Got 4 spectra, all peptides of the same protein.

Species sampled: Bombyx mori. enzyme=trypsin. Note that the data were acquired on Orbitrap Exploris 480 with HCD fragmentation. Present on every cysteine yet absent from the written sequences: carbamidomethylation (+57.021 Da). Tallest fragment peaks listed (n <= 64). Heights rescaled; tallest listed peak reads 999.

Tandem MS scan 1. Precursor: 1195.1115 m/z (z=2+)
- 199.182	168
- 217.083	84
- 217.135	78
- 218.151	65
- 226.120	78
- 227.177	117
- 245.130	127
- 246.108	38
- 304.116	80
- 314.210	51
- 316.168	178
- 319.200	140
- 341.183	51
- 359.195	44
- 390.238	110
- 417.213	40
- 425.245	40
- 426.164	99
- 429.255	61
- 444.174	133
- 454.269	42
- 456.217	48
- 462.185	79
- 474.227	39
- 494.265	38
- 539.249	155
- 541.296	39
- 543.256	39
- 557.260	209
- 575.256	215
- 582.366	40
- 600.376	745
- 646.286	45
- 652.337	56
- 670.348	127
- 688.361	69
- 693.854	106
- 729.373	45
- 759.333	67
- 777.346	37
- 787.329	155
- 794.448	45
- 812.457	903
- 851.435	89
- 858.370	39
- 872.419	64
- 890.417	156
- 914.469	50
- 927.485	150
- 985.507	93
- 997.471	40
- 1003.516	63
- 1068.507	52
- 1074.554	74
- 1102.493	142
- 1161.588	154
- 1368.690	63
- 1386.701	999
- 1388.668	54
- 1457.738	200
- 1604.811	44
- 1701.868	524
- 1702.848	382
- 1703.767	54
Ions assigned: a2 at 199.182, internal-SE at 217.083, internal-PF-CO at 217.135, y2 at 218.151, internal-PQ at 226.120, b2 at 227.177, internal-PF at 245.130, internal-SGT at 246.108, internal-SES at 304.116, b3 at 314.210, internal-PFA at 316.168, y3 at 319.200, y4 at 390.238, b4-H2O at 425.245, internal-PLATA at 454.269, internal-PDPLA at 494.265, y6-H2O at 582.366, y6 at 600.376, b7-H2O at 670.348, b7 at 688.361, y13 2+ at 693.854, y14 2+ at 729.373, y8-H2O at 794.448, y8 at 812.457, y16 2+ at 851.435, b9-H2O at 914.469, y9 at 927.485, b10-H2O at 985.507, b10 at 1003.516, y10 at 1074.554, y11 at 1161.588, y13-H2O at 1368.690, y13 at 1386.701, y14 at 1457.738, y15 at 1604.811, y16 at 1701.868
Peptide call: IISESGTPFAPQSFDPDPLATAK
Probability correct: 99%

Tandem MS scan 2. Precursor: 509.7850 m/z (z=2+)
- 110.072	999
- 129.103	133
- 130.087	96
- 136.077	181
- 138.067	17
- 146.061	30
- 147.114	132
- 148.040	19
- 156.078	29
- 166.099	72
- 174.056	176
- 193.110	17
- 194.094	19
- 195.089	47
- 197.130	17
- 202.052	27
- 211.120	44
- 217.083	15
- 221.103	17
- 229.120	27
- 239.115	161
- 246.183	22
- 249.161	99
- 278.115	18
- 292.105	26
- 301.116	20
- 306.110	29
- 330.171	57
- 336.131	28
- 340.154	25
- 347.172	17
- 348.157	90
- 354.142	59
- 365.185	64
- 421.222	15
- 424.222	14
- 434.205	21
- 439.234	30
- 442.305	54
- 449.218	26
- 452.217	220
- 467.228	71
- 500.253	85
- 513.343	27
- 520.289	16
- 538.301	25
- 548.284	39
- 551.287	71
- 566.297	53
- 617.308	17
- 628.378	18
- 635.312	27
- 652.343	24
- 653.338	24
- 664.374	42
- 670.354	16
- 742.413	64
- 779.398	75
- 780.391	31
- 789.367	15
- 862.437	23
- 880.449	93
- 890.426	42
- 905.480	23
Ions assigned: y1-H2O at 129.103, y1-NH3 at 130.087, immonium Y at 136.077, y1 at 147.114, y2 at 246.183, a2 at 249.161, y4 at 442.305, y5 at 513.343, y6 at 628.378, y7 at 742.413, y8 at 905.480
Peptide call: LYNDAPVVK
Probability correct: 99%

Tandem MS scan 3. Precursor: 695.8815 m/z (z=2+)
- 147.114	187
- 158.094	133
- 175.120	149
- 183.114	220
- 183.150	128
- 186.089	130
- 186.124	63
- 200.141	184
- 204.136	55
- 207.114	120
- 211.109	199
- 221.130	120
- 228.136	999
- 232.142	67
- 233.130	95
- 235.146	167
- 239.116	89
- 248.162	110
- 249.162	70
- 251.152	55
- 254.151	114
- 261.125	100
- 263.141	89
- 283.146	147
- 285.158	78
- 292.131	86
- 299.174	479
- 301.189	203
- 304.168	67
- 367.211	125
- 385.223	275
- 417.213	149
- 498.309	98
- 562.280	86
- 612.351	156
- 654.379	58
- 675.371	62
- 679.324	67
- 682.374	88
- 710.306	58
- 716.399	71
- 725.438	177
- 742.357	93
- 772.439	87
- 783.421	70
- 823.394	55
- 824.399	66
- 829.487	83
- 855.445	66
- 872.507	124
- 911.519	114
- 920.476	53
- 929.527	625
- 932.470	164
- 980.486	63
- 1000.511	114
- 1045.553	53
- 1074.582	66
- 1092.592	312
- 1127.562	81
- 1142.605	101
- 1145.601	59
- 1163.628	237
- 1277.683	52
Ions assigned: y1 at 147.114, internal-NA-CO at 158.094, internal-NA at 186.089, a2 at 200.141, b2-NH3 at 211.109, b2 at 228.136, internal-HT at 239.116, y2 at 248.162, internal-LH at 251.152, internal-AYG at 292.131, b3 at 299.174, y3-H2O at 367.211, y3 at 385.223, y4 at 498.309, y5 at 612.351, y6 at 725.438, y7 at 872.507, y8-H2O at 911.519, y8 at 929.527, y9-H2O at 1074.582, y9 at 1092.592, y10 at 1163.628, y11 at 1277.683
Peptide call: LNAYGFLNLHTK
Probability correct: 99%
Probably mixed in: TFPLCTIANTPR (2+), giving y1 at 175.120, y7 at 772.439, y8 at 932.470, y9 at 1045.553, y10 at 1142.605

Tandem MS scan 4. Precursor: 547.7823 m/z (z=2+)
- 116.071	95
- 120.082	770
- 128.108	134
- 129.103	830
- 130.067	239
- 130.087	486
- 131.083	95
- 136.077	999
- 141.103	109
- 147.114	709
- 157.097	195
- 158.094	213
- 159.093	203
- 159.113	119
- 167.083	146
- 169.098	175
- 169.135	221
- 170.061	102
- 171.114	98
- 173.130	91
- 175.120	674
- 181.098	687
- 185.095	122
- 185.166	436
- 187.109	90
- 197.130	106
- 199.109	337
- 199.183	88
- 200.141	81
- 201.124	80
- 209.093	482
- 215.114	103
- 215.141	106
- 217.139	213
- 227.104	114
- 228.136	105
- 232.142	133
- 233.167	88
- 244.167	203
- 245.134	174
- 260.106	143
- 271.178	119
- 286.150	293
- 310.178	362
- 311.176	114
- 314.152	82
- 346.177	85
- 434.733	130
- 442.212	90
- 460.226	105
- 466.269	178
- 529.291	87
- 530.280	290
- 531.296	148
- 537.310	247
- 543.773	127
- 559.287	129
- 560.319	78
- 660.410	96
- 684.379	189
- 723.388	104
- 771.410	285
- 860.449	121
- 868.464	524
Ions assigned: immonium F at 120.082, y1-H2O at 129.103, y1-NH3 at 130.087, immonium Y at 136.077, y1 at 147.114, a2 at 199.109, b2-H2O at 209.093, b2 at 227.104, internal-AGV at 228.136, y2 at 310.178, y8 2+ at 434.733, internal-PSFAG at 460.226, y4 at 466.269, y5 at 537.310, y6 at 684.379, y7 at 771.410, y8 at 868.464
Peptide call: EPPSFAGVYK
Probability correct: 99%

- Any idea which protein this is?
  Carboxylesterase type B domain-containing protein (A0A8R2ALI7).

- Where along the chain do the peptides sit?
  EPPSFAGVYK (61-70), LNAYGFLNLHTK (152-163), IISESGTPFAPQSFDPDPLATAK (223-245), LYNDAPVVK (264-272).

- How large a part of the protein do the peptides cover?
  Residues covered: 54; residues in the protein: 535; coverage: 10%.